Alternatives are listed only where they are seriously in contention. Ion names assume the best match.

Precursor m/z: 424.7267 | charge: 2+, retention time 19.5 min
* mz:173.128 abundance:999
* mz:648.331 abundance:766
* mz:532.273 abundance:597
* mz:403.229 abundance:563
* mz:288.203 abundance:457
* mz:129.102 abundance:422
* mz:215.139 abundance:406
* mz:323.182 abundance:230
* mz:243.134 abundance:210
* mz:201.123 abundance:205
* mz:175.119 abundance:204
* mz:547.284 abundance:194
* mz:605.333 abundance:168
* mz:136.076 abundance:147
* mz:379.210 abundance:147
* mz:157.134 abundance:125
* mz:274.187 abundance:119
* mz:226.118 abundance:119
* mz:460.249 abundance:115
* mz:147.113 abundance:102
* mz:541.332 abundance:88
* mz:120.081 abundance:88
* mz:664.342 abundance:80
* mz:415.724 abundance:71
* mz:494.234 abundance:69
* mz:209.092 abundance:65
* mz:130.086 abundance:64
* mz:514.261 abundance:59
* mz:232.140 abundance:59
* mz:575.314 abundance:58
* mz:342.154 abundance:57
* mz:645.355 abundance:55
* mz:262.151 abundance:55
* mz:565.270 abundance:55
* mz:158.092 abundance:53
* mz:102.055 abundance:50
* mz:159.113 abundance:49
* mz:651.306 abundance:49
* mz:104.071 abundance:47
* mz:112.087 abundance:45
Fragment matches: y1 +R (175.119), y2 +V (274.187), y3 +E (403.229), y4 +G (460.249), y5 +S (547.284), y6 +T (648.331), b2 +SI (201.123), y1-17 (158.092), a2 (173.128), parent-18^2 (415.724), int IT (215.139), immonium E (102.055), immonium R-17 (112.087)
Match: SITSGEVR
Estimated probability: 99%
PTMs: none
Monoisotopic mass: 847.4399 Da
Intensity explained: 50%
Cleavages seen: 6 of 7
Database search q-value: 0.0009
Measured neutral mass: 847.439 Da

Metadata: The sample was sourced from Marchantia polymorpha. Sample details: run type: fraction series; material: thallus with rhizoids; pooled conditions: Tak-1, Tak-2, Mpfer-1, Mpmri-1; extract: strong cation exchange fractionation; fraction: SCX fraction 6. Peptides were generated by digestion with trypsin. MS instrument: Q Exactive Plus | fragmentation: HCD.